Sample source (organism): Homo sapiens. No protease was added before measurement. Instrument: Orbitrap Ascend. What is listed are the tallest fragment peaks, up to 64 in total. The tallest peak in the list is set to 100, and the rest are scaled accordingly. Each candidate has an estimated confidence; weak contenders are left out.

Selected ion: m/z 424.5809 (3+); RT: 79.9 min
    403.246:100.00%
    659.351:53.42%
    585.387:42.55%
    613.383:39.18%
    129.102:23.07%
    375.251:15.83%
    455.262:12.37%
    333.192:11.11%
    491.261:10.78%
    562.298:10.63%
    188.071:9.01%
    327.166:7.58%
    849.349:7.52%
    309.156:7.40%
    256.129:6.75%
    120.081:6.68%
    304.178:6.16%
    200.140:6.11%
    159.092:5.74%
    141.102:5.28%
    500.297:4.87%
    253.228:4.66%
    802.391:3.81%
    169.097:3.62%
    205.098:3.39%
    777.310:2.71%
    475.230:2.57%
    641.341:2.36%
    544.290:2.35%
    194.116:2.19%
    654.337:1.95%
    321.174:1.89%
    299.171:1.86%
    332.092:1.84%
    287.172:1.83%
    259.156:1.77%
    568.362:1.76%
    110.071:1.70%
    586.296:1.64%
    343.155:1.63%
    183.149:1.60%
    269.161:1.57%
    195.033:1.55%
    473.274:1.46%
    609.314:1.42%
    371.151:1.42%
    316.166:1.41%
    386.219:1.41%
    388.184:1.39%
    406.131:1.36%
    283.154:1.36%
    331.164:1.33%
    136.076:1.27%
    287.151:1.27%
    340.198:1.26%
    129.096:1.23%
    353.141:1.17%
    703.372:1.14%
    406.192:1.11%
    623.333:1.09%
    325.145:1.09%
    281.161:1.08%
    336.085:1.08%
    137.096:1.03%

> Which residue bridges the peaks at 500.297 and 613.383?
The interval measures 113.086 and matches leucine or isoleucine (L/I), residue mass 113.084.

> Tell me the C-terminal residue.
W, that is, tryptophan.

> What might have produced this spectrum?
  RFVPLPASAKW (0.99)

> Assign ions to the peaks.
205.098 y1, 333.192 y2, 491.261 y4, 562.298 y5, 659.351 y6, 304.178 b2, 403.246 b3, 500.297 b4, 613.383 b5, 316.166 y2-NH3, 544.290 y5-H2O, 641.341 y6-H2O, 321.174 y6-H2O++, 287.151 b2-NH3, 386.219 b3-NH3, 375.251 a3, 585.387 a5, 141.102 internal-PA-CO, 169.097 internal-PA, 200.140 internal-AK, 256.129 internal-PAS, 269.161 internal-SAK-H2O, 287.172 internal-SAK, 327.166 internal-PASA, 455.262 internal-PASAK, 120.081 imm F, 159.092 imm W

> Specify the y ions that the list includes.
y1, y2, y4, y5 and y6.

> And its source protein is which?
Tapasin (TAPBP, O15533), residues 95 to 105.

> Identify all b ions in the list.
b2, b3, b4 and b5.